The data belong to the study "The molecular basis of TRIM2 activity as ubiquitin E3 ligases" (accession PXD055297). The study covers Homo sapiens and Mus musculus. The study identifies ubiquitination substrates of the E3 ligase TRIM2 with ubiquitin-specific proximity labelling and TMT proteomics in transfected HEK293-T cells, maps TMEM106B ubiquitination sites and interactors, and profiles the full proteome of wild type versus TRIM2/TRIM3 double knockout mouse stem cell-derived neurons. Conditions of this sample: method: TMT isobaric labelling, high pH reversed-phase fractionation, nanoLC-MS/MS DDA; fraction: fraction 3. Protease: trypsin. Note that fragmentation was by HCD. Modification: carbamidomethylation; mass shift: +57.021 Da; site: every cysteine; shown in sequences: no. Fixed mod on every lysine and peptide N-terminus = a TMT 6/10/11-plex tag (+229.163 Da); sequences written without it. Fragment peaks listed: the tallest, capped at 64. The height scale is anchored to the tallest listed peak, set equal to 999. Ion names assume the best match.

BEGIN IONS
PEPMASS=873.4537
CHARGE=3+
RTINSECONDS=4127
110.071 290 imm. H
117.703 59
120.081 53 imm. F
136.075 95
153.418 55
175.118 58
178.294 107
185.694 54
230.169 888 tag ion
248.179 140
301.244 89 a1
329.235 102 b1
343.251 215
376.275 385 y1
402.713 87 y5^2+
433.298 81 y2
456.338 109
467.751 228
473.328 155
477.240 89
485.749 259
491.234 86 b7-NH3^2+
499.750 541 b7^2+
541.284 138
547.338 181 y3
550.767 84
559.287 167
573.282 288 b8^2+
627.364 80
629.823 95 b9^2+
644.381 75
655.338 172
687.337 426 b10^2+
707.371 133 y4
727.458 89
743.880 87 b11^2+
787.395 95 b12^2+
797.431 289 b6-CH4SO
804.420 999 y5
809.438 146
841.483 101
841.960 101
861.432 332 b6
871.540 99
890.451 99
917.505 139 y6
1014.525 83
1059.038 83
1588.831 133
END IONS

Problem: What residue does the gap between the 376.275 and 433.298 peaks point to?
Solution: The peaks are 57.023 apart, matching glycine (G) with residue mass 57.021.

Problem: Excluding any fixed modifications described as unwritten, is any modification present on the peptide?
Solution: Yes. To be listed: oxidation on M2.

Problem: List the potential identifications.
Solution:
1) VM(ox)AEANHFIDLSQIPCNGK (99%)

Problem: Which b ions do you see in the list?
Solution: b1, b6, b7, b8, b9, b10, b11 and b12.

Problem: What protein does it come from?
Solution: UDP-N-acetylglucosamine--peptide N-acetylglucosaminyltransferase 110 kDa subunit (OGT, O15294, Homo sapiens), residues 605 to 623; number of other genes with the same peptide: 1.

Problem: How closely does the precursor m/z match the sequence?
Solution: Computed m/z 873.4539, giving -0.2 ppm error.